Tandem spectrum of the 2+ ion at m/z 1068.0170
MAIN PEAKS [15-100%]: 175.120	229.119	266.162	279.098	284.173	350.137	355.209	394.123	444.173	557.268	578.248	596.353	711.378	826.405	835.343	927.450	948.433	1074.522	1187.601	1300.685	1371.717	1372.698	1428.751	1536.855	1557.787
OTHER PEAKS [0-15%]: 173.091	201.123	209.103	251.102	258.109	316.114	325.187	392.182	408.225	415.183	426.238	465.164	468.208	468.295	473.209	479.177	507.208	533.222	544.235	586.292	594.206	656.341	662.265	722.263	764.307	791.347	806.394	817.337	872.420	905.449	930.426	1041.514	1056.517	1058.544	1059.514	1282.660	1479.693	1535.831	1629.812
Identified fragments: a2+ (201.12) | int AH (209.10) | b2+ (229.12) | int DY-CO (251.10) | int AEG (258.11) | y2-H2O+ (266.16) | int DY (279.10) | y2+ (284.17) | int DAE (316.11) | int YDA (350.14) | y3+ (355.21) | b3+ (392.18) | int DYD (394.12) | int DYDA (465.16) | y4+ (468.30) | int YDAE (479.18) | b4+ (507.21) | b5+ (578.25) | y6+ (596.35) | y7+ (711.38) | b7+ (764.31) | y16-NH3++ (806.39) | b8-H2O+ (817.34) | y8+ (826.41) | b8+ (835.34) | y17++ (872.42) | y9+ (927.45) | b9-H2O+ (930.43) | b9+ (948.43) | y10-H2O+ (1056.52) | precursor-NH3++ (1059.51) | y10+ (1074.52) | y11+ (1187.60) | y12-H2O+ (1282.66) | y12+ (1300.69) | y13+ (1371.72) | y14+ (1428.75) | y15+ (1557.79)
Sequences that fit:
1. LDYDAEGALLFTDDGALAHK	near certain
Elemental formula: C95H143N23O33
Monoisotopic mass: 2134.0219 Da
Share of listed intensity explained: 79%
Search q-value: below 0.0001
Species: Myxococcus xanthus
Precursor neutral mass: 2134.019 Da

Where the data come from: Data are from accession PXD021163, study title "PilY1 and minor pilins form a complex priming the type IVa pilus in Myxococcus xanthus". This sample is of Myxococcus xanthus DK 1622 origin. Sample details: strain: DK1622 derivative. Proteolysis: trypsin. Data were collected on Q Exactive.